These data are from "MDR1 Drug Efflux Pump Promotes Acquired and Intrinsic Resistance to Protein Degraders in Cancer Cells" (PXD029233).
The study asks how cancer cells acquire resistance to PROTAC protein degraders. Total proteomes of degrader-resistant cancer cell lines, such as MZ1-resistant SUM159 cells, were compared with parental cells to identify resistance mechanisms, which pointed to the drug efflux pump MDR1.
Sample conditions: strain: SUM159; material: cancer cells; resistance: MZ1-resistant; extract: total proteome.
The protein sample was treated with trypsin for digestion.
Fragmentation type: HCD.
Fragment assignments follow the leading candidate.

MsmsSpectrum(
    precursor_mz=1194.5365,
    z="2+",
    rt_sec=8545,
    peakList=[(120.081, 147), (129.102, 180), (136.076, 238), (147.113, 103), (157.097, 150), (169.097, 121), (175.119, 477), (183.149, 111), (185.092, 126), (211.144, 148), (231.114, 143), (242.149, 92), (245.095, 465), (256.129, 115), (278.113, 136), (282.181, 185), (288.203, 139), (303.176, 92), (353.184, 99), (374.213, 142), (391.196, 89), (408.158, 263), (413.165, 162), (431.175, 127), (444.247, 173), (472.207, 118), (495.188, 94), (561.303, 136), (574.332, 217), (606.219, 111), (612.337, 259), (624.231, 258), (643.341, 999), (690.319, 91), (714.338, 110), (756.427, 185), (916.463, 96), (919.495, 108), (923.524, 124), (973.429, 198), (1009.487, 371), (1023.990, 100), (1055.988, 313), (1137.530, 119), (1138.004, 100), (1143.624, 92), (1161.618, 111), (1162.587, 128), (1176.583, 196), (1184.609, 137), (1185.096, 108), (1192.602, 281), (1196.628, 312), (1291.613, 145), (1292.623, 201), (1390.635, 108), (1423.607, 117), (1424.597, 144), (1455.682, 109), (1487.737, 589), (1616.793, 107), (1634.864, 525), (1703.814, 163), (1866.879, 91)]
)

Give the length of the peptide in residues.
Residues: 19.

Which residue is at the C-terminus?
R, that is, arginine.

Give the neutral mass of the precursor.
That works out to 2387.058 Da: (m/z − 1.00728) × 2.

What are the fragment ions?
- 175.119: y1 +R
- 288.203: y2 +L
- 643.341: y5 +PEE
- 756.427: y6 +L
- 919.495: y7 +Y
- 1176.583: y9 +QE
- 1291.613: y10 +D
- 1487.737: y12 +PV
- 1616.793: y13 +E
- 1703.814: y14 +S
- 1866.879: y15 +Y
- 1055.988: y17++ +PM(+15.99)
- 278.113: b2 +YN
- 1023.990: y17-CH4SO++
- 408.158: PM(+15.99)Y internal
- 472.207: VDQE internal
- 495.188: PM(+15.99)YS internal
- 624.231: PM(+15.99)YSE internal
- 136.076: immonium Y
- 1292.623: y10 isotope

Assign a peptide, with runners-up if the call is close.
YNPM(+15.99)YSEPVDQEYLPEELR
Confidence: 99%

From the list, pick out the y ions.
y1, y2, y5, y6, y7, y9, y10, y12, y13, y14, y15 and y17.

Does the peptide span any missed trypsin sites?
It has none.